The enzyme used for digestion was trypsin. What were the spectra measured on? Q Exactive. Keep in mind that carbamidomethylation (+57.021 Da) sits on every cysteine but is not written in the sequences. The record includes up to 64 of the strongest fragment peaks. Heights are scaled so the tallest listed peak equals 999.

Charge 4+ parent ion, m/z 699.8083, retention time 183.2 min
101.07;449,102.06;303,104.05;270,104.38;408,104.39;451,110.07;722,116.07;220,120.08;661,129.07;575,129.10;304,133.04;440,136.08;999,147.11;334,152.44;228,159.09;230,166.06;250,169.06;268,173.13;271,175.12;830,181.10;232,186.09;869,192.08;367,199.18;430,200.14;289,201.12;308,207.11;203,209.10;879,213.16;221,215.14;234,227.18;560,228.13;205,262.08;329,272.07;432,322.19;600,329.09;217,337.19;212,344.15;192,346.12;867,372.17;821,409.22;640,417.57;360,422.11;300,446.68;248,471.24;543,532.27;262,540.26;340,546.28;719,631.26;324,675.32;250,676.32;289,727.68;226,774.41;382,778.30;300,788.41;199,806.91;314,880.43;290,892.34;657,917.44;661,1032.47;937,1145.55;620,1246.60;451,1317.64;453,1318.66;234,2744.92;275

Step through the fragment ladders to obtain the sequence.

The neutral mass of the precursor (m/z 699.8083, 4+) is 2795.204 Da.

y series | from C-terminus | start H2O + H+ (19.018):
y1 175.12: +156.10 = R
y2 322.19: +147.07 = F
y3 409.22: +87.03 = S
y4 546.28: +137.06 = H
y5 675.32: +129.04 = E
y6 788.41: +113.09 = L/I
y7 917.44: +129.03 = E
y8 1032.47: +115.03 = D
y9 1145.55: +113.08 = L/I
y10 1246.60: +101.05 = T
y11 1317.64: +71.04 = A
What is left from the last y ion to MH+: 1478.57 = an unread stretch

b ladder as read from the N-terminus, with a proton (1.007) as the base:
b2 209.10: +208.09 = a gap, perhaps A + H
b3 372.17: +163.07 = Y
b4 471.24: +99.07 = V
b5 631.26: +160.02 = C(+57.02)
b6 778.30: +147.04 = M(+15.99)
b7 892.34: +114.04 = N

Joining the ladders at b 892.34 and y 1317.64: 587.24 = an unread stretch

These singly charged ions give only part of the sequence: {208.09}YVCM(+15.99)N{587.24}ATLDELEHSFR. Any L could be I.

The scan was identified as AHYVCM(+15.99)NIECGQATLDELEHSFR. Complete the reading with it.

208.09: AH, 208.096 by calculation
587.24: IEC(+57.02)GQ, 587.237 by calculation
Peptide mass: 2795.210 Da (calculated).

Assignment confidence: 0.99
Peak assignments:
- Imm-Q, 101.07
- Imm-E, 102.06
- Imm-M, 104.05
- Imm-H, 110.07
- Imm-F, 120.08
- Imm-C(cam), 133.04
- Imm-Y, 136.08
- y1, 175.12
- internal-GQ, 186.09
- internal-NI-CO, 200.14
- b2, 209.10
- internal-TL, 215.14
- internal-NI, 228.13
- internal-M(+15.99)N, 262.08
- y2, 322.19
- internal-CGQ, 346.12
- b3, 372.17
- y3, 409.22
- b7(2+), 446.68
- b4, 471.24
- y4, 546.28
- b5, 631.26
- y5, 675.32
- b6, 778.30
- y6, 788.41
- b7, 892.34
- y7, 917.44
- y8, 1032.47
- y9, 1145.55
- y10, 1246.60
- y11, 1317.64